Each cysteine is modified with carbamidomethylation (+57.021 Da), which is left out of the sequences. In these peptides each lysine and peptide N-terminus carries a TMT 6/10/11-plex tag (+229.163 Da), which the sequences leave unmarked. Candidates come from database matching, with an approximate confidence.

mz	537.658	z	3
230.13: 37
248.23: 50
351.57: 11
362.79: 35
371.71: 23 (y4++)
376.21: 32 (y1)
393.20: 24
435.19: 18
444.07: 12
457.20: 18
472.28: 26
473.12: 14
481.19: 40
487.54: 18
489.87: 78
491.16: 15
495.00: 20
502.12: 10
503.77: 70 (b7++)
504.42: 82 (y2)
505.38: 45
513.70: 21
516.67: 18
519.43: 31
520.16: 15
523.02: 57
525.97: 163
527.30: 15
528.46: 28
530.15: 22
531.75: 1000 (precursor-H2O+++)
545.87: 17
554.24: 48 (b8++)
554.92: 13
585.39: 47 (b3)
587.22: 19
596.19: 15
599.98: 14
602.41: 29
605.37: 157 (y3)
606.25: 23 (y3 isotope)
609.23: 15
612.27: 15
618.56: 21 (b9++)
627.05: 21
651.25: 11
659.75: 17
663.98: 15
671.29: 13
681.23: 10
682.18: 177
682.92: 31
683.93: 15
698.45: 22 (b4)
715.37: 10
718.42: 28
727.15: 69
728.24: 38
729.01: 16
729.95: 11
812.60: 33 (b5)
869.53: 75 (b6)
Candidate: LLELNGHTQK
Conf.: 99%
Modifications: only the fixed ones
Formula: C66[13C]8H125N17[15N]2O20
Intensity explained: 53%
Bonds covered: 7 of 9
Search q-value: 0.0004
Source protein: WD repeat-containing protein 41 (WDR41, Q9HAD4)
Observed mass: 1609.952 Da
Residues whose order the peaks leave open: L1-E3

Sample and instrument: Source organism: Homo sapiens. The sample: fraction: 18. Digestion was done with trypsin. Peptides were fragmented with CID and the spectra were recorded on Orbitrap Fusion Lumos. The fragment scans are low resolution (about ±0.5 m/z).